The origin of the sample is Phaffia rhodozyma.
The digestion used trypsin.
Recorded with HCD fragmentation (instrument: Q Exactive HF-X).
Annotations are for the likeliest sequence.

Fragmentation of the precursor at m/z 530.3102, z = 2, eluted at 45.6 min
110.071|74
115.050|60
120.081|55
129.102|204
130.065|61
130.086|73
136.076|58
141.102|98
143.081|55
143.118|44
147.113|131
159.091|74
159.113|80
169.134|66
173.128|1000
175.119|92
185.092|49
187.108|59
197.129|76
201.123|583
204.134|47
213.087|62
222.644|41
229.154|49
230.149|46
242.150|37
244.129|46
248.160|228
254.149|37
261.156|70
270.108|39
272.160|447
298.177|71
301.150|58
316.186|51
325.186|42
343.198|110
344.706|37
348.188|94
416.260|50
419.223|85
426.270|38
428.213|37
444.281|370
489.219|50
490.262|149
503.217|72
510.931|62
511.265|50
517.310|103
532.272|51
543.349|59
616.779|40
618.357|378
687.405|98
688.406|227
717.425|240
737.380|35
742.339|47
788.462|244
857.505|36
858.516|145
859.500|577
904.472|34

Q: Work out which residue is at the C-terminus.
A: Residue: arginine (R).

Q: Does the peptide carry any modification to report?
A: No, nothing to report.

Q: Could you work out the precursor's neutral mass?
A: It is 1058.606 Da, since (m/z − 1.00728) × 2 gives that value.

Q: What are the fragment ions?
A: 175.12 (y1), 416.26 (y4), 517.31 (y5), 618.36 (y6), 717.43 (y7), 788.46 (y8), 859.50 (y9), 201.12 (b2), 272.16 (b3), 343.20 (b4), 254.15 (b3-18), 325.19 (b4-18), 173.13 (a2), 143.08 (AA internal), 242.15 (AAV internal)

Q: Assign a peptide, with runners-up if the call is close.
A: SIAAVTTAVAR (confidence 99%)

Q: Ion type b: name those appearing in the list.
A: b2, b3 and b4.